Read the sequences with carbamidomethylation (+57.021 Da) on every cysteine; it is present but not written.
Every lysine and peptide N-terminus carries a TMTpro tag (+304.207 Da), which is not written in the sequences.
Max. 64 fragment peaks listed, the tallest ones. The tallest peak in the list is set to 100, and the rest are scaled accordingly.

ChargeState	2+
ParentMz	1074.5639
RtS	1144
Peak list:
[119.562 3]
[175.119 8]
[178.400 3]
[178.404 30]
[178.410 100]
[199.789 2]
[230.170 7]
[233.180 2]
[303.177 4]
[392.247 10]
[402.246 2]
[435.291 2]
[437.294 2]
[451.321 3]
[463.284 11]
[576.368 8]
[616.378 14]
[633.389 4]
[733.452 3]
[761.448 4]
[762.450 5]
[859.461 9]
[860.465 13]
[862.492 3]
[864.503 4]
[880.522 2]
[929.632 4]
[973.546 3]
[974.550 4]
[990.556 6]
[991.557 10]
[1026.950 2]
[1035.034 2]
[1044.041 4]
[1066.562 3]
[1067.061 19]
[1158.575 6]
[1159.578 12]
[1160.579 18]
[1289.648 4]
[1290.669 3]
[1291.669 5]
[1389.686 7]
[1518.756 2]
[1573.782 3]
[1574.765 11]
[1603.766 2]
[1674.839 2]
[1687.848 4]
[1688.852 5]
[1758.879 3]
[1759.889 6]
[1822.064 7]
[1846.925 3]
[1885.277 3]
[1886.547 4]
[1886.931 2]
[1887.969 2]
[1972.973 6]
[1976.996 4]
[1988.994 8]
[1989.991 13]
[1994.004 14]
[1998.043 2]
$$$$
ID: SALGQTQPSDQDTLVQR
Confidence: 99%
PTMs: only the fixed ones; Molecular formula: C83[13C]7H151N25[15N]2O33; Backbone bonds with an ion: 12 of 16; Protein: PDZ and LIM domain protein 5 (PDLIM5, Q96HC4); Position in protein: 391-407; Neutral mass: 2147.113 Da; Peptide ends: one end was not made by the enzyme
Peak identities: {"y1": 175.12, "y2": 303.18, "b1": 392.25, "y3": 402.25, "a2": 435.29, "b2": 463.28, "b3": 576.37, "y5": 616.38, "b4": 633.39, "a5": 733.45, "b5": 761.45, "y7": 859.46, "b6": 862.49, "b7": 990.56, "y10": 1158.58}

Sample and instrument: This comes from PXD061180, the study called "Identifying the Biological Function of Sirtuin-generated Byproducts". The sample originates from Homo sapiens. Recorded for this sample: strain: HCT116; material: cell lysate; extract: soluble fraction after 48-58 °C heat gradient; multiplexed treatments: water control, O-acetyl-ADP-ribose, ADP-ribose, nicotinamide, NAD, AMP (1 mM each). Proteins were subjected to digestion with trypsin. Acquisition details: instrument Orbitrap Fusion Lumos, fragmentation HCD.